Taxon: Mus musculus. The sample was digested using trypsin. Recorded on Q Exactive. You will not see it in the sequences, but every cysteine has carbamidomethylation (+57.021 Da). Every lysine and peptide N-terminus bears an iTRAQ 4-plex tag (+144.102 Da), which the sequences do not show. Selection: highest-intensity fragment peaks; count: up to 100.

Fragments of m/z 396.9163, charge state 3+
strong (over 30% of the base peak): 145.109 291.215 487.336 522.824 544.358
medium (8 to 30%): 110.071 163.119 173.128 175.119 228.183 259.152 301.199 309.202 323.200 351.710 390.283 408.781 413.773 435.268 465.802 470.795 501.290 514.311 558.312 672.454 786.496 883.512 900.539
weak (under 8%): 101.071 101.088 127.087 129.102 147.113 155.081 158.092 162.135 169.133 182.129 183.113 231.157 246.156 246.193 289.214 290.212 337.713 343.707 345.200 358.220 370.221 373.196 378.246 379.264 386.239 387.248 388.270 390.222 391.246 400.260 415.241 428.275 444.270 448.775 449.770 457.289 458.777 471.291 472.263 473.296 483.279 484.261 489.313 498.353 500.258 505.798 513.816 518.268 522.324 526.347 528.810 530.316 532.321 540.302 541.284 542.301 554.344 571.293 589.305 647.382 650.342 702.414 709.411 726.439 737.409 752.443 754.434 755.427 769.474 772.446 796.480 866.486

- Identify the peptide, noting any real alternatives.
  NNKGPVK, probability 90%

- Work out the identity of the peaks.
  291.215 [y1+], 390.283 [y2+], 487.336 [y3+], 544.358 [y4+], 408.781 [y5++], 465.802 [y6++], 259.152 [b1+], 373.196 [b2+], 323.200 [b3++], 702.414 [b4+], 351.710 [b4++], 449.770 [b6++], 526.347 [y4-H2O+], 457.289 [y6-NH3++], 231.157 [a1+], 345.200 [a2+], 391.246 [precursor-NH3+++], 444.270 [internal NKG], 145.109 [whole tag]

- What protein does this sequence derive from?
  Protein disulfide-isomerase A4 (Pdia4, P08003), residues 515 to 521.

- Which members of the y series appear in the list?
  y1, y2, y3, y4, y5 and y6.